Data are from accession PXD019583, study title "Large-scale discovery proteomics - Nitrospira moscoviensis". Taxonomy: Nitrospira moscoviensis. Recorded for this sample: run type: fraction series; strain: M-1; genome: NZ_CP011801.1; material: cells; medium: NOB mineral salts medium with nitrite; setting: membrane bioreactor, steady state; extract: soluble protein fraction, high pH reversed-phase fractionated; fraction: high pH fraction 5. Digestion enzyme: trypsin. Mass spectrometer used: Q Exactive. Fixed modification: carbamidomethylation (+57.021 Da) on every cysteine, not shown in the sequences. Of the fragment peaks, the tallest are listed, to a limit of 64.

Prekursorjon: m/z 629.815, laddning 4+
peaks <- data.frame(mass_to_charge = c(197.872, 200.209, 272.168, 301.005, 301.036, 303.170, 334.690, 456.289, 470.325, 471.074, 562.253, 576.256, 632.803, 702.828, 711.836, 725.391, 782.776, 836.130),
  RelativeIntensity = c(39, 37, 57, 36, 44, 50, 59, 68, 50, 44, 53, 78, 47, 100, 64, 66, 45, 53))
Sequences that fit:
1. DENEALRDHAIASLGQAGPDAIPR (90%)
Modifications: none | Calculated monoisotopic mass: 2515.2415 Da | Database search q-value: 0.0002 | Neutral mass: 2515.231 Da | Stretches of unproven order: D1-A10, A12-S13, L14-A17, P19-D20, A21-I22, P23-R24
Identified fragments:
y2 272.17
y6++ 334.69
y4 456.29
b10++ 576.26
b11++ 632.80
b13-H2O++ 702.83
b13++ 711.84
y7 725.39